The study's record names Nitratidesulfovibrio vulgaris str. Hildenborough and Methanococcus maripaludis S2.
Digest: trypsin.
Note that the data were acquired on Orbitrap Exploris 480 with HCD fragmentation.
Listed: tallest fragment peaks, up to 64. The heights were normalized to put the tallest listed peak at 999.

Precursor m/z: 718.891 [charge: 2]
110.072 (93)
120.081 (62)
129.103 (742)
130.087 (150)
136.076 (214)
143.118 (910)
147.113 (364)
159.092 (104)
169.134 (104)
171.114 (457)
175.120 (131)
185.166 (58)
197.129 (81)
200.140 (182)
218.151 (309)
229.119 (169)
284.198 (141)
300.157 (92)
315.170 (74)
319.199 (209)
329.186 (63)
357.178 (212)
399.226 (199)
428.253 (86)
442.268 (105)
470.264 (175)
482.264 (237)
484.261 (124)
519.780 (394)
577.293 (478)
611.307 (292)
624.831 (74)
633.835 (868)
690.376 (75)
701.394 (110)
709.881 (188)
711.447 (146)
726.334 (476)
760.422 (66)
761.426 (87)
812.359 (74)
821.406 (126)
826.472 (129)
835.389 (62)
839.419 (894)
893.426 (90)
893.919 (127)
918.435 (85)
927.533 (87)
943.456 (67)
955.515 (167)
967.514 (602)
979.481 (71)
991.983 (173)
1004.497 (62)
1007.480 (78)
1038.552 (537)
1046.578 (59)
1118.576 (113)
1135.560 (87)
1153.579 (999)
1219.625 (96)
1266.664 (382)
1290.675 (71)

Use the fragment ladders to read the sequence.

The precursor m/z of 718.891 at charge 2+ translates to a neutral mass of 1435.767 Da.

Starting from water plus a proton (19.018), the y series reads from the C-terminus:
y1 147.113: +128.095 = K
y2 218.151: +71.038 = A
y3 319.199: +101.048 = T
y4 482.264: +163.065 = Y
y5 611.307: +129.043 = E
y6 726.334: +115.027 = D
y7 839.419: +113.085 = L/I
y8 967.514: +128.095 = K
y9 1038.552: +71.038 = A
y10 1153.579: +115.027 = D
y11 1266.664: +113.085 = L/I
Whole peptide (MH+) minus the last y ion: 170.11 = possibly A + V, or G + L/I

b ladder, read from the N-terminal end, beginning with a proton (1.007):
b2 171.114: +170.107 = possibly A + V, or G + L/I
b3 284.198: +113.084 = L/I
b4 399.226: +115.028 = D
b5 470.264: +71.038 = A
b7 711.447: +241.183 = possibly K + L/I
b8 826.472: +115.025 = D
b9 955.515: +129.043 = E
b10 1118.576: +163.061 = Y
b11 1219.625: +101.049 = T
b12 1290.675: +71.050 = A
The gap from the last b ion to the whole peptide (MH+, less water) is 128.09, which corresponds to K

From these steps alone: <170.107>LDAKLDEYTAK. Read L as L or I.

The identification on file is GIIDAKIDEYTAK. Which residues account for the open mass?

170.107 Da is GI, whose residues add up to 170.106.
Its calculated mass is 1435.756 Da, and the precursor gives 1435.767.

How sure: near certain, 99%
Peaks accounted for: y10 (1153.58) | a2 (143.12) | y7 (839.42) | y11++ (633.84) | y1-H2O (129.10) | y8 (967.51) | y9 (1038.55) | y10++ (577.29) | y6 (726.33) | b2 (171.11) | y9++ (519.78) | y11 (1266.66) | y1 (147.11) | y2 (218.15) | y5 (611.31) | y4 (482.26) | immonium Y (136.08) | y3 (319.20) | b4 (399.23) | parent-H2O++ (709.88) | y2-H2O (200.14) | b5 (470.26) | internal ID (229.12) | b9 (955.52) | y1-NH3 (130.09) | b7 (711.45) | b3 (284.20) | b8 (826.47) | y7-H2O (821.41) | y8++ (484.26) | b10 (1118.58) | a5 (442.27) | b11 (1219.63) | internal IDA (300.16) | y10-H2O (1135.56) | internal IDAK (428.25) | y12++ (690.38) | y11-H2O++ (624.83) | internal DAK (315.17) | b12 (1290.68)